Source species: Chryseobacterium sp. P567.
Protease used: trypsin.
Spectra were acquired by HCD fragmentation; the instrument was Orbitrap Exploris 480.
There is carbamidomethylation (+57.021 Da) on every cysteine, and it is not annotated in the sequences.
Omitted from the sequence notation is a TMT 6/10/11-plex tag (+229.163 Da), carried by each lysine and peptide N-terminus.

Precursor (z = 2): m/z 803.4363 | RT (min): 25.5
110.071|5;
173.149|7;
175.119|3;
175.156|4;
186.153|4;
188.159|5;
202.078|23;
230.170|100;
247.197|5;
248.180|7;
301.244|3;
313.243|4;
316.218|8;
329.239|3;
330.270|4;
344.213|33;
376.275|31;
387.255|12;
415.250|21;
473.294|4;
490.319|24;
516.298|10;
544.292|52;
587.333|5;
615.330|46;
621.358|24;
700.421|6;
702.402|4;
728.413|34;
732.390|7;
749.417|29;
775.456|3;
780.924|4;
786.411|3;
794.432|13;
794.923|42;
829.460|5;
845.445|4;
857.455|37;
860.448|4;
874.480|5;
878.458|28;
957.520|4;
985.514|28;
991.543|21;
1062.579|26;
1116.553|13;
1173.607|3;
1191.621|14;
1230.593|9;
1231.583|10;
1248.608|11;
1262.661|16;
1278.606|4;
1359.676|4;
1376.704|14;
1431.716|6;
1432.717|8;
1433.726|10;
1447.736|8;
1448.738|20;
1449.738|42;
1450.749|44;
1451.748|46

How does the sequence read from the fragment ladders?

Neutral precursor mass: 1604.858 Da, from m/z 803.4363 at charge 2+.

With water plus a proton (19.018) as the starting point, the y ladder from the C-terminus reads:
y1 376.275: +357.257 = K(+229.16)
y2 490.319: +114.044 = N
y3 621.358: +131.039 = M
y4 749.417: +128.059 = Q
y5 878.458: +129.041 = E
y6 991.543: +113.085 = L/I
y7 1062.579: +71.036 = A
y8 1191.621: +129.042 = E
y9 1262.661: +71.040 = A
From the end of the y ladder to the whole peptide (MH+): 343.20 = N with the terminal +229.16

From a start of one proton (1.007), the b ions read from the N-terminal end:
b1 344.213: +343.206 = N with the terminal +229.16
b2 415.250: +71.037 = A
b3 544.292: +129.042 = E
b4 615.330: +71.038 = A
b5 728.413: +113.083 = L/I
b6 857.455: +129.042 = E
b7 985.514: +128.059 = Q
b8 1116.553: +131.039 = M
b9 1230.593: +114.040 = N
The last b ion falls 357.26 short of MH+ minus water, which corresponds to K(+229.16)

The matching sequence is NAEALEQMNK, which has a calculated mass of 1604.860 Da. The steps do not tell L from I, so the letters chosen there are not shown by the ladders.

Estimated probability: 0.99
Interpreted peaks: intact tag 230.170; a1 316.218; b1 344.213; y1 376.275; a2 387.255; b2 415.250; y2-NH3 473.294; y2 490.319; a3 516.298; b3 544.292; a4 587.333; b4 615.330; y3 621.358; a5 700.421; b5 728.413; y4-NH3 732.390; y4 749.417; parent-H2O 2+ 794.432; parent-NH3 2+ 794.923; a6 829.460; b6 857.455; y5-H2O 860.448; y5 878.458; a7 957.520; b7 985.514; y6 991.543; y7 1062.579; b8 1116.553; y8-H2O 1173.607; y8 1191.621; b9 1230.593; y9 1262.661